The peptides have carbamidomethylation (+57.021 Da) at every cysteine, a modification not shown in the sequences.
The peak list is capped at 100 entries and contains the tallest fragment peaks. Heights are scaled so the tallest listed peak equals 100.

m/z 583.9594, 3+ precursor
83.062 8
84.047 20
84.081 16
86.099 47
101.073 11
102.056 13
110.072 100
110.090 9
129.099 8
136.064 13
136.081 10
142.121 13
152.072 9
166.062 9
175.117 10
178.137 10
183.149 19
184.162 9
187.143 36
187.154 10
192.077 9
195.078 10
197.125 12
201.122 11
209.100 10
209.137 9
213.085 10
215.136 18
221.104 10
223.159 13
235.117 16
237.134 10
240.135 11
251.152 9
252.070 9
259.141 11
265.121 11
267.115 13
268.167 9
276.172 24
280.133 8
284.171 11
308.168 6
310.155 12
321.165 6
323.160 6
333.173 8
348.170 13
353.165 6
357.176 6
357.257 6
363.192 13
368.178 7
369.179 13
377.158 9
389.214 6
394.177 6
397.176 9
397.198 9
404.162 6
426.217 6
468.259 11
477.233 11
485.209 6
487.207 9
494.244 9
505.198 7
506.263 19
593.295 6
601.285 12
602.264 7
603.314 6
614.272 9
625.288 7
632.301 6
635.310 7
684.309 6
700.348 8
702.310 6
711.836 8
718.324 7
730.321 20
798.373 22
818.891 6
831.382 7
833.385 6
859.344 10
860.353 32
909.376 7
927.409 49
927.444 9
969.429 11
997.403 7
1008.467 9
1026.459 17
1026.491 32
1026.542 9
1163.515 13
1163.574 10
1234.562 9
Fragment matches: 175.117 y1, 276.172 y2, 506.263 y4, 635.310 y5, 798.373 y6, 927.409 y7, 1026.459 y8, 1163.515 y9, 1234.562 y10, 711.836 y12²⁺, 818.891 y14²⁺, 215.136 b2, 259.141 y2-NH3, 1008.467 y8-H2O, 197.125 b2-H2O, 187.143 a2, 86.099 imm(L/I), 102.056 imm(E), 110.072 imm(H)
Peptide: ITISTAHVEYETETR [0.99]
Modified residues: none
Precursor mass error: -1.0 ppm
Protein match: Elongation factor Tu (tuf, P33166)
Location: 62-76
Protein's organism: Bacillus subtilis
Precursor neutral mass: 1748.856 Da

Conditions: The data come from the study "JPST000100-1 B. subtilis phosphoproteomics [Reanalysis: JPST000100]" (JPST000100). The sample material stems from Bacillus subtilis. Sample conditions: extract: phosphopeptide enrichment. Proteolytic enzyme: trypsin. Instrument | TripleTOF 5600.